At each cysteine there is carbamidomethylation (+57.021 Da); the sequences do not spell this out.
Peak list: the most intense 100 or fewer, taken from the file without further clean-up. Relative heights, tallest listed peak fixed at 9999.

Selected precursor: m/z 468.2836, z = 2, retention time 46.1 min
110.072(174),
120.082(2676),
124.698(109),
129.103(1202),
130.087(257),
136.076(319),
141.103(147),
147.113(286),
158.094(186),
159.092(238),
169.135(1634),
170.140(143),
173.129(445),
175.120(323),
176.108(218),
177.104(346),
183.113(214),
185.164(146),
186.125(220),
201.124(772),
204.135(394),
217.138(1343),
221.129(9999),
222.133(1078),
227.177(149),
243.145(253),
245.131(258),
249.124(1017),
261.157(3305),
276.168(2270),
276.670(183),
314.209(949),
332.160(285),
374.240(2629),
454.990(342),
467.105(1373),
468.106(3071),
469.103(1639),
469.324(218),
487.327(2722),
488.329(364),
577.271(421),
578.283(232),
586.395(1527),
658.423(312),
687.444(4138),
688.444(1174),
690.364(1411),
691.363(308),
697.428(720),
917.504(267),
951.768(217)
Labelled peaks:
| m/z | ion |
|---|---|
| 221.129 | a2 |
| 687.444 | y7 |
| 261.157 | y3 |
| 487.327 | y5 |
| 120.082 | Imm-F |
| 374.240 | y4 |
| 586.395 | y6 |
| 129.103 | y1-H2O |
| 688.444 | y7 M+1 |
| 222.133 | a2 M+1 |
| 249.124 | b2 |
| 314.209 | int TVL |
| 201.124 | int TV |
| 173.129 | int TV-CO |
| 204.135 | y2 |
| 488.329 | y5 M+1 |
| 147.113 | y1 |
| 332.160 | b3-H2O |
| 130.087 | y1-NH3 |
| 243.145 | y3-H2O |
| 186.125 | y2-H2O |
| 183.113 | int TV-H2O |
| 227.177 | int LL |
Likeliest peptide: TFTVLLGGK 0.99
Calculated monoisotopic mass: 934.5488 Da; Error: +4.1 ppm; Precursor neutral mass: 934.553 Da; Order not fixed by the main ion series: T1-F2

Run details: Sample source (organism): Homo sapiens. MS/MS fragmentation: HCD.